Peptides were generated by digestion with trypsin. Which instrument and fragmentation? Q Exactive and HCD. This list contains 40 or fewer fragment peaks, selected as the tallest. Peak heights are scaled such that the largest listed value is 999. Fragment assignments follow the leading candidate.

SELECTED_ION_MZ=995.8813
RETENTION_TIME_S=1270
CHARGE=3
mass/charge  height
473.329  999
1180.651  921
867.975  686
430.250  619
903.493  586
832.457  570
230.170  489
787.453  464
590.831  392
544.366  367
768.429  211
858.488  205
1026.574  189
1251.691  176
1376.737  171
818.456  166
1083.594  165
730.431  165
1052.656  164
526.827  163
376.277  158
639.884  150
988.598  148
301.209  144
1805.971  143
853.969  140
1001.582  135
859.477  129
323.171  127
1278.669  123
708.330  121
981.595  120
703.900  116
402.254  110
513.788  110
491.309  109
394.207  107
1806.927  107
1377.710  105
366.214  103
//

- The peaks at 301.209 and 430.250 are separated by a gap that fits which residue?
  The gap comes to 129.041. The residue that fits is glutamate (E), residue mass 129.043.

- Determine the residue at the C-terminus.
  K, lysine.

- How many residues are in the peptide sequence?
  Peptide length = 24 residues.

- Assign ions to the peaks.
  473.329: y2, 1180.651: y11, 867.975: b12 2+, 430.250: b2, 903.493: b13 2+, 832.457: b11 2+, 230.170: tag ion, 787.453: y6, 590.831: y11 2+, 544.366: y3, 768.429: b10 2+, 858.488: y7, 1026.574: y9, 1251.691: y12, 1083.594: y10, 730.431: y5, 1052.656: b6, 526.827: b6 2+, 376.277: y1, 639.884: b8 2+, 301.209: b1, 1805.971: b13, 323.171: int. APGP, 703.900: b9 2+, 402.254: a2, 513.788: y9 2+, 491.309: b5 2+, 394.207: int. PGPAA

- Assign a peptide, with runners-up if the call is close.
  (tmt)-AEPPK(tmt)APEQEQAAPGPAAGGEAPK(tmt) (99%)

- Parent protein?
  Brain acid soluble protein 1 (BASP1, P80723), residues 98 to 121.